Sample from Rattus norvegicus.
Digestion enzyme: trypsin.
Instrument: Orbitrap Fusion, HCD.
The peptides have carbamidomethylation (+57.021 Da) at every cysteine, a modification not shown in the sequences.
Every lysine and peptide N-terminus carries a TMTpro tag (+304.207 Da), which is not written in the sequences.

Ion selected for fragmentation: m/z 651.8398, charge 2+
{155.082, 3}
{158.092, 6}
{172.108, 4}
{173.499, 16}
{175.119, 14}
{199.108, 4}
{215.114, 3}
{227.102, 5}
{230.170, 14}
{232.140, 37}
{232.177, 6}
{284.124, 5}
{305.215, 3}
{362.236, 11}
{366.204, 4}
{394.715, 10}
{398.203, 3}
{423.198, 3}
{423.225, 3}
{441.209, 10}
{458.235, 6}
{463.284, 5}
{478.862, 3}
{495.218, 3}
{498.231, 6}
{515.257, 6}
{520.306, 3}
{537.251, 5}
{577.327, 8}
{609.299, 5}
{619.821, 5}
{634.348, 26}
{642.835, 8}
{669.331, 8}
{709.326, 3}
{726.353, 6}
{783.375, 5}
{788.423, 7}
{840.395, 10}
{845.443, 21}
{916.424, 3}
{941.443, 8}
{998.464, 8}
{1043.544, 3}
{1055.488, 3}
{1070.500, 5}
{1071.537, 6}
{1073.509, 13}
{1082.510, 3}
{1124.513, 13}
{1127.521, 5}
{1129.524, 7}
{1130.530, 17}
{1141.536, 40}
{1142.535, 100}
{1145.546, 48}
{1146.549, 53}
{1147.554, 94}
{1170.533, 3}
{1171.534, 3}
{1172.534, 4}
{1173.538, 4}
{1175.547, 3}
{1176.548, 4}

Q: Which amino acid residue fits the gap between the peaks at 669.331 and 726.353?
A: The separation is 57.022, consistent with glycine (G) at residue mass 57.021.

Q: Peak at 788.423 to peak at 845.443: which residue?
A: A difference of 57.020 is observed; it matches glycine (G), residue mass 57.021.

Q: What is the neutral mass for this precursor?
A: Take the m/z, subtract 1.00728, multiply what remains by 2, and you get 1301.665 Da.

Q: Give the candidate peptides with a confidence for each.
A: GTGGGPGGPEGR (very strong, 99%)

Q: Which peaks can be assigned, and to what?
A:
158.092,y1-NH3
175.119,y1
215.114,y2-NH3
232.140,y2
284.124,int. GPE
305.215,cleaved tag
362.236,b1
441.209,y4-NH3
458.235,y4
463.284,b2
495.218,int. PGGPEG
498.231,y5-NH3
515.257,y5
520.306,b3
577.327,b4
634.348,b5
642.835,parent-H2O++
669.331,y7
709.326,y8-NH3
726.353,y8
783.375,y9
788.423,b7
840.395,y10
845.443,b8
941.443,y11
1043.544,a10
1071.537,b10

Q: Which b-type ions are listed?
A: b1, b2, b3, b4, b5, b7, b8 and b10.